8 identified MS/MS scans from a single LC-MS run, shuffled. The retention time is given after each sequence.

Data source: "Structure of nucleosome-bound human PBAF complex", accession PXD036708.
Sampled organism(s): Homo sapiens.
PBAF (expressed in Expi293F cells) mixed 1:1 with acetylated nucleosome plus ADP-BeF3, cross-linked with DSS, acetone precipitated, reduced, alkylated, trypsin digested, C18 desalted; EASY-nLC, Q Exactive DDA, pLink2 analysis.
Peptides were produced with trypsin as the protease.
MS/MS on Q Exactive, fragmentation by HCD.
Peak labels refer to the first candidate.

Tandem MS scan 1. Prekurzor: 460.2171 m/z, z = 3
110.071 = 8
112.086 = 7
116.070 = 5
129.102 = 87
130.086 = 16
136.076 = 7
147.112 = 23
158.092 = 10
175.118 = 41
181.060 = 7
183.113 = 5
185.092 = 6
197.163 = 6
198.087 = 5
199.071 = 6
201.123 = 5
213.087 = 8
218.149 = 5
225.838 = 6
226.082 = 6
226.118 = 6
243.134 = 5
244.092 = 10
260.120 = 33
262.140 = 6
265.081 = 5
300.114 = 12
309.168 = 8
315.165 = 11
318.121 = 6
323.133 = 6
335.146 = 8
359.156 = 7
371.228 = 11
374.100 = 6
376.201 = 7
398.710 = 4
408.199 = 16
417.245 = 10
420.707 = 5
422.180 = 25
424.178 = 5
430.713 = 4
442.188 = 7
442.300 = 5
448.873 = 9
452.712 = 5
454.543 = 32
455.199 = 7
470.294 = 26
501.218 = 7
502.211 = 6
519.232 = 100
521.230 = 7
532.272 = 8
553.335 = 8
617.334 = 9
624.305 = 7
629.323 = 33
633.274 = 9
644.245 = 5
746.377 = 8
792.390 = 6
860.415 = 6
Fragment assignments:
| m/z | ion |
|---|---|
| 175.118 | y1 +R |
| 335.146 | y2 +C(cam) |
| 422.180 | y3 +S |
| 519.232 | y4 +P |
| 260.120 | y4²⁺ |
| 633.274 | y5 +N |
| 371.228 | b3 +KIE |
| 470.294 | b4 +V |
| 617.334 | b5 +M(ox) |
| 309.168 | b5²⁺ |
| 746.377 | b6 +E |
| 860.415 | b7 +N |
| 430.713 | b7²⁺ |
| 158.092 | y1-NH3 |
| 318.121 | y2-NH3 |
| 501.218 | y4-H2O |
| 553.335 | b5-CH4SO |
| 442.300 | a4 |
| 454.543 | parent-NH3³⁺ |
| 185.092 | int(PS) |
| 226.082 | int(EN-H2O) |
| 243.134 | int(IE) |
| 244.092 | int(EN) |
| 112.086 | Imm-R-NH3 |
Top candidate: KIEVM(ox)ENPSC(cam)R
Chance of being right: 99%
RT: 16.3 min

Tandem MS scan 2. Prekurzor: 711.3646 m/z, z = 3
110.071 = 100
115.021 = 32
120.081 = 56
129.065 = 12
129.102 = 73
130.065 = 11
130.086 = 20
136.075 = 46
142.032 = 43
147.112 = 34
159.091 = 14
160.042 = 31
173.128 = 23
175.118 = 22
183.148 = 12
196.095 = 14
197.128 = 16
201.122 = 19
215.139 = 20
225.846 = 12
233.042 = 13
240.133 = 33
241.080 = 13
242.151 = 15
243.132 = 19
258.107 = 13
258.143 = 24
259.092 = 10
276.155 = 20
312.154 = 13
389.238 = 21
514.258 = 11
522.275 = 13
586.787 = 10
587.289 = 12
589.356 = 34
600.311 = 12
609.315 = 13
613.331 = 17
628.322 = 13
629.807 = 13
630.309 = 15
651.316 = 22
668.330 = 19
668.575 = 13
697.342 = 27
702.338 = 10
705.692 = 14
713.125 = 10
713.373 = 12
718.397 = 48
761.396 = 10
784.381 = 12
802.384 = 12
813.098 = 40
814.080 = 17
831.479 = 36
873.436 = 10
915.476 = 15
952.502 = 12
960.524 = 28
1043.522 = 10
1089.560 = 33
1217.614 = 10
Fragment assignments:
| m/z | ion |
|---|---|
| 147.112 | y1 +K |
| 276.155 | y2 +E |
| 389.238 | y3 +L |
| 589.356 | y5 +SL |
| 718.397 | y6 +E |
| 831.479 | y7 +L |
| 960.524 | y8 +E |
| 1089.560 | y9 +E |
| 1217.614 | y10 +Q |
| 609.315 | y10²⁺ |
| 258.143 | b2 +EK |
| 628.322 | b5 +EQL |
| 802.384 | b7 +SS |
| 915.476 | b8 +L |
| 1043.522 | b9 +Q |
| 522.275 | b9²⁺ |
| 586.787 | b10²⁺ +E |
| 651.316 | b11²⁺ +E |
| 129.102 | y1-H2O |
| 130.086 | y1-NH3 |
| 600.311 | y10-H2O²⁺ |
| 240.133 | b2-H2O |
| 697.342 | b6-H2O |
| 784.381 | b7-H2O |
| 705.692 | parent-NH3³⁺ |
| 587.289 | b10²⁺ 13C |
Top candidate: EKEQLSSLQEELESLLEK
Chance of being right: 99%
RT: 99.7 min

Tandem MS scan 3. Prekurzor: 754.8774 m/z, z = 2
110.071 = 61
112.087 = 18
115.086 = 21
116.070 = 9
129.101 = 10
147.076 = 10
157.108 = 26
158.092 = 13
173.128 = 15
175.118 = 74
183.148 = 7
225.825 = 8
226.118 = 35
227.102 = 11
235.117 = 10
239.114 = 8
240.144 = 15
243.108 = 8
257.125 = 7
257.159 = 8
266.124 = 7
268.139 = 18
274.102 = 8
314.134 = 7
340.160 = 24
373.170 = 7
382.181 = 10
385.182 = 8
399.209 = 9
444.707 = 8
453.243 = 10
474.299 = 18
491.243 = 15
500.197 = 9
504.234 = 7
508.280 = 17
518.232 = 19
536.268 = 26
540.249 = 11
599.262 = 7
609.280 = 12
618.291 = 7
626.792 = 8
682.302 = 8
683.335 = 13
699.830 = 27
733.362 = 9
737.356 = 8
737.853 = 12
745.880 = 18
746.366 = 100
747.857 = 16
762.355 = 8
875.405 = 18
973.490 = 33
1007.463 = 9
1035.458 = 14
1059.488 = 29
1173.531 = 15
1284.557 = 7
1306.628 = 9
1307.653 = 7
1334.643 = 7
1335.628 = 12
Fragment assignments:
| m/z | ion |
|---|---|
| 175.118 | y1 +R |
| 474.299 | y4 +VTV |
| 973.490 | y9 |
| 399.209 | b3 +RQN |
| 536.268 | b4 +H |
| 762.355 | b6 +PE |
| 1035.458 | b9 +SGE |
| 518.232 | b9²⁺ |
| 618.291 | b11²⁺ +VT |
| 1334.643 | b12 +V |
| 157.108 | y1-H2O |
| 158.092 | y1-NH3 |
| 257.159 | y2-NH3 |
| 1335.628 | y12-NH3 |
| 268.139 | b2-NH3 |
| 382.181 | b3-NH3 |
| 373.170 | b6-NH3²⁺ |
| 444.707 | b8-H2O²⁺ |
| 609.280 | b11-H2O²⁺ |
| 1007.463 | a9 |
| 745.880 | parent-H2O²⁺ |
| 746.366 | parent-NH3²⁺ |
| 227.102 | int(PE) |
| 235.117 | int(HP) |
| 243.108 | int(QN) |
| 274.102 | int(ESG) |
| 314.134 | int(PES) |
| 500.197 | int(PESGE) |
| 599.262 | int(PESGEV) |
| 110.071 | Imm-H |
| 112.087 | Imm-R-NH3 |
Top candidate: RQNHPESGEVTVR
Chance of being right: 99%
RT: 13.8 min

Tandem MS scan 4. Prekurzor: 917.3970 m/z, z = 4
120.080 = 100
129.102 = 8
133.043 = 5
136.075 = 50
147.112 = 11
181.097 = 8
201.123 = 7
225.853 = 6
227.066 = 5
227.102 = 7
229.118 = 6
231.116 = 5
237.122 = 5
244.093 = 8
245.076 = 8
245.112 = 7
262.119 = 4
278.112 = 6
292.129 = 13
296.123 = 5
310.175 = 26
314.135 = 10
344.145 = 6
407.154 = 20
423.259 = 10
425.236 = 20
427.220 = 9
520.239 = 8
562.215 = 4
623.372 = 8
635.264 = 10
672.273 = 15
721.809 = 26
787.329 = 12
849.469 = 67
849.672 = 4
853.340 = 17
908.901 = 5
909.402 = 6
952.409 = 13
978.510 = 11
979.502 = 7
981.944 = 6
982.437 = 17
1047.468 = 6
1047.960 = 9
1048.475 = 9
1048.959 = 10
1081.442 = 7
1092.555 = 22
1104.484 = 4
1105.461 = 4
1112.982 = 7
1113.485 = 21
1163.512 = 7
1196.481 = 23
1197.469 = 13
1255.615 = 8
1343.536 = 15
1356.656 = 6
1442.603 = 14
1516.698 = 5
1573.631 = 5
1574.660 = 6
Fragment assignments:
| m/z | ion |
|---|---|
| 147.112 | y1 +K |
| 310.175 | y2 +Y |
| 423.259 | y3 +I |
| 623.372 | y5 +SL |
| 849.469 | y7 +PE |
| 425.236 | y7²⁺ |
| 978.510 | y8 +E |
| 1092.555 | y9 +N |
| 1255.615 | y10 +Y |
| 1356.656 | y11 +T |
| 1516.698 | y12 +C(cam) |
| 981.944 | y16²⁺ |
| 1047.468 | y17²⁺ +M |
| 1112.982 | y18²⁺ +M |
| 292.129 | b2 +YQ |
| 407.154 | b3 +D |
| 520.239 | b4 +I |
| 635.264 | b5 +D |
| 853.340 | b7 +SM |
| 952.409 | b8 +V |
| 1081.442 | b9 +E |
| 1196.481 | b10 +D |
| 1343.536 | b11 +F |
| 1442.603 | b12 +V |
| 1573.631 | b13 +M |
| 129.102 | y1-H2O |
| 1104.484 | y18-NH3²⁺ |
| 201.123 | int(SL) |
| 227.066 | int(ED-H2O) |
| 227.102 | int(EP) |
| 229.118 | int(DI) |
| 231.116 | int(MV) |
| 244.093 | int(QD) |
| 245.076 | int(ED) |
| 262.119 | int(FN) |
| 278.112 | int(YN) |
| 296.123 | int(PES-H2O) |
| 314.135 | int(PES) |
| 344.145 | int(DID) |
| 427.220 | int(PESL) |
| 120.080 | Imm-F |
| 133.043 | Imm-C(cam) |
| 136.075 | Imm-Y |
Top candidate: YQDIDSMVEDFVMMFNNAC(cam)TYNEPESLIYK
Chance of being right: 99%
RT: 127.4 min

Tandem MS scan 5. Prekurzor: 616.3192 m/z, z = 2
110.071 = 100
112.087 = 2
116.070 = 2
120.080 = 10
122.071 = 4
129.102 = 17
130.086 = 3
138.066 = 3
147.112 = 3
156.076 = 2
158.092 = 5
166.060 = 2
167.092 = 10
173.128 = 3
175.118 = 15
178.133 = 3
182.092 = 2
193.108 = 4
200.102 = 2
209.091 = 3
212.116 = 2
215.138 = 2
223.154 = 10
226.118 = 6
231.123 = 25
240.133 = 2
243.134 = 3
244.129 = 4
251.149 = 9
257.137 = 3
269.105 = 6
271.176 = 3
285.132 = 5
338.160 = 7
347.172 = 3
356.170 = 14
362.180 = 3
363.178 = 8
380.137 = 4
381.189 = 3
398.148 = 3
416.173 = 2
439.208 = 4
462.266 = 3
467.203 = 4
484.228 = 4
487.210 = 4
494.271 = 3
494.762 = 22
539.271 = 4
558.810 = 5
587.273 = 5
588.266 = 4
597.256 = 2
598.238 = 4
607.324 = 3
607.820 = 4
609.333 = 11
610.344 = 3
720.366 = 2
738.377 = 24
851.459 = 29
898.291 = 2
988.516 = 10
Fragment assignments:
| m/z | ion |
|---|---|
| 175.118 | y1 +R |
| 462.266 | y4 +SSL |
| 609.333 | y5 +F |
| 738.377 | y6 +E |
| 851.459 | y7 +L |
| 988.516 | y8 +H |
| 494.762 | y8²⁺ |
| 558.810 | y9²⁺ +K |
| 244.129 | b2 +DK |
| 381.189 | b3 +H |
| 494.271 | b4 +L |
| 158.092 | y1-NH3 |
| 271.176 | y2-NH3 |
| 720.366 | y6-H2O |
| 226.118 | b2-H2O |
| 363.178 | b3-H2O |
| 607.324 | parent-H2O²⁺ |
| 215.138 | int(LE-CO) |
| 223.154 | int(HL-CO) |
| 243.134 | int(LE) |
| 251.149 | int(HL) |
| 110.071 | Imm-H |
| 112.087 | Imm-R-NH3 |
| 120.080 | Imm-F |
| 607.820 | parent-H2O²⁺ 13C |
Top candidate: DKHLEFSSLR
Chance of being right: 99%
RT: 24.7 min

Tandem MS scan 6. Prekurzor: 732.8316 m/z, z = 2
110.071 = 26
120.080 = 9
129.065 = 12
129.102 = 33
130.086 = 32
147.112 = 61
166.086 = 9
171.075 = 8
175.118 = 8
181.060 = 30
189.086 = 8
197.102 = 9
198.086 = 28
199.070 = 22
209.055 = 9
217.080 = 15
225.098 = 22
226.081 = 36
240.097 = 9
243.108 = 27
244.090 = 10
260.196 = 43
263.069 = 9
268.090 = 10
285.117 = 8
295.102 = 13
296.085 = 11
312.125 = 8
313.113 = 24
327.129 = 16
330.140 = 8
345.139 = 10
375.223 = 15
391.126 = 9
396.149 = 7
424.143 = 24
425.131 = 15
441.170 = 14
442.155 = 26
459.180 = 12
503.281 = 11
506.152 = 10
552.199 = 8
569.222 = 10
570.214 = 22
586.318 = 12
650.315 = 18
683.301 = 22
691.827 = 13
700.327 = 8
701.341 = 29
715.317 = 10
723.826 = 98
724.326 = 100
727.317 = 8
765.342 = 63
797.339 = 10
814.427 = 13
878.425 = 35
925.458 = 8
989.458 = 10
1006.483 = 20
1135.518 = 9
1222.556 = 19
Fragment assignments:
| m/z | ion |
|---|---|
| 147.112 | y1 +K |
| 260.196 | y2 +I |
| 375.223 | y3 +D |
| 503.281 | y4 +Q |
| 650.315 | y5 +M(ox) |
| 765.342 | y6 +D |
| 878.425 | y7 +I |
| 1006.483 | y8 +Q |
| 1135.518 | y9 +E |
| 1222.556 | y10 +S |
| 243.108 | b2 +QN |
| 330.140 | b3 +S |
| 459.180 | b4 +E |
| 700.327 | b6 +QI |
| 129.102 | y1-H2O |
| 130.086 | y1-NH3 |
| 586.318 | y5-CH4SO |
| 701.341 | y6-CH4SO |
| 814.427 | y7-CH4SO |
| 989.458 | y8-NH3 |
| 225.098 | b2-H2O |
| 226.081 | b2-NH3 |
| 312.125 | b3-H2O |
| 313.113 | b3-NH3 |
| 441.170 | b4-H2O |
| 442.155 | b4-NH3 |
| 570.214 | b5-NH3 |
| 683.301 | b6-NH3 |
| 797.339 | b7-H2O |
| 723.826 | parent-H2O²⁺ |
| 724.326 | parent-NH3²⁺ |
| 189.086 | int(SE-CO) |
| 199.070 | int(SE-H2O) |
| 217.080 | int(SE) |
| 244.090 | int(QD) |
| 263.069 | int(DM(ox)) |
| 327.129 | int(SEQ-H2O) |
| 345.139 | int(SEQ) |
| 391.126 | int(DM(ox)Q) |
| 506.152 | int(DM(ox)QD) |
Top candidate: QNSEQIDM(ox)QDIK
Chance of being right: 99%
RT: 23.2 min

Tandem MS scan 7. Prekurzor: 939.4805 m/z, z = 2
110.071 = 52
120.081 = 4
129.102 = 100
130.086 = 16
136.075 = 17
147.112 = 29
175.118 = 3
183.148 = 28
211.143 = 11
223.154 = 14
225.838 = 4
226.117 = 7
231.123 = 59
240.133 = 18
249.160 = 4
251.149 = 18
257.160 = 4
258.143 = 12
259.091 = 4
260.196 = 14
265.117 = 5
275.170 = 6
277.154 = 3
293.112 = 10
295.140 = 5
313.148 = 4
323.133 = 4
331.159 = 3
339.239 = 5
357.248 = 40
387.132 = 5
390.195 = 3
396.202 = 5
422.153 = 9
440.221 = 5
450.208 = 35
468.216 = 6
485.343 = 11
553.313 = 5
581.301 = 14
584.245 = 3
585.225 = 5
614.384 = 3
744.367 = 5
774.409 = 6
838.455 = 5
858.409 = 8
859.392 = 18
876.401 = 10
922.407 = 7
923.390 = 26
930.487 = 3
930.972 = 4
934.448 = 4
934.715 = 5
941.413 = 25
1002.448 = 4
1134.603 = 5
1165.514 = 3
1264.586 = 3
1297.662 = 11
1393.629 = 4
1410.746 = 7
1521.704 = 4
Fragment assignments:
| m/z | ion |
|---|---|
| 147.112 | y1 +K |
| 260.196 | y2 +L |
| 357.248 | y3 +P |
| 485.343 | y4 +K |
| 614.384 | y5 +E |
| 1134.603 | y9 |
| 1297.662 | y10 +Y |
| 1410.746 | y11 +L |
| 774.409 | y12²⁺ +H |
| 838.455 | y13²⁺ +K |
| 331.159 | b3 +SDK |
| 468.216 | b4 +H |
| 581.301 | b5 +L |
| 744.367 | b6 +Y |
| 1002.448 | b8 +EE |
| 1165.514 | b9 +Y |
| 1264.586 | b10 +V |
| 1393.629 | b11 +E |
| 1521.704 | b12 +K |
| 129.102 | y1-H2O |
| 130.086 | y1-NH3 |
| 339.239 | y3-H2O |
| 313.148 | b3-H2O |
| 450.208 | b4-H2O |
| 440.221 | a4 |
| 930.487 | parent-H2O²⁺ |
| 930.972 | parent-NH3²⁺ |
| 422.153 | int(YEE) |
| 110.071 | Imm-H |
| 136.075 | Imm-Y |
Top candidate: SDKHLYEEYVEKPLK
Chance of being right: 99%
RT: 29.6 min

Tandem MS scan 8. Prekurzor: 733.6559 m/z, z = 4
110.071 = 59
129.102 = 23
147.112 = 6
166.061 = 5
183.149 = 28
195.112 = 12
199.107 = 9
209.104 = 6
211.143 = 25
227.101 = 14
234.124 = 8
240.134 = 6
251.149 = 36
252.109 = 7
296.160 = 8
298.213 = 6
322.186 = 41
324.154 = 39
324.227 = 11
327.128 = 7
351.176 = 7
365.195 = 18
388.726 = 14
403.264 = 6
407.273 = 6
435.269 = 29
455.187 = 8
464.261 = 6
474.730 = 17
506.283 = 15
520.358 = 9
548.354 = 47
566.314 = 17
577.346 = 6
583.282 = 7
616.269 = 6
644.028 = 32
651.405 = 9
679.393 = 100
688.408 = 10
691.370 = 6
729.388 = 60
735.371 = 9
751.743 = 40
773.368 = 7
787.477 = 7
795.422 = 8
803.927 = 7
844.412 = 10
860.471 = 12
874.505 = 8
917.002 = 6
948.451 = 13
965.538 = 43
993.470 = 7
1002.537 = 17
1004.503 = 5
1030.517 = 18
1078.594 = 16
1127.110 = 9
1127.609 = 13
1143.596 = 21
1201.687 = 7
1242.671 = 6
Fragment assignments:
| m/z | ion |
|---|---|
| 147.112 | y1 +K |
| 403.264 | y3 +QK |
| 729.388 | y6 +PND |
| 365.195 | y6²⁺ |
| 844.412 | y7 +D |
| 1030.517 | y9 +SV |
| 1143.596 | y10 +I |
| 1242.671 | y11 +V |
| 803.927 | y14²⁺ +INH |
| 860.471 | y15²⁺ +I |
| 965.538 | y17²⁺ +PI |
| 644.028 | y17³⁺ |
| 1078.594 | y19²⁺ +PE |
| 1127.110 | y20²⁺ +P |
| 751.743 | y20³⁺ |
| 795.422 | y21³⁺ +M |
| 251.149 | b2 +LH |
| 322.186 | b3 +A |
| 435.269 | b4 +L |
| 548.354 | b5 +L |
| 679.393 | b6 +M |
| 388.726 | b7²⁺ +P |
| 1002.537 | b9 +PE |
| 129.102 | y1-H2O |
| 407.273 | a4 |
| 520.358 | a5 |
| 183.149 | int(PI-CO) |
| 195.112 | int(PP) |
| 199.107 | int(PE-CO) |
| 209.104 | int(HA) |
| 211.143 | int(PI) |
| 227.101 | int(PE) |
| 252.109 | int(NH) |
| 298.213 | int(ALL) |
| 324.154 | int(PPE) |
| 324.227 | int(PII) |
| 327.128 | int(DPN) |
| 351.176 | int(NHV) |
| 455.187 | int(PNDQ) |
| 464.261 | int(INHV) |
| 583.282 | int(PNDQK) |
| 688.408 | int(PIIINH) |
| 110.071 | Imm-H |
| 1127.609 | y20²⁺ 13C |
Top candidate: LHALLMPPEPIIINHVISVDPNDQKK
Chance of being right: 99%
RT: 78.8 min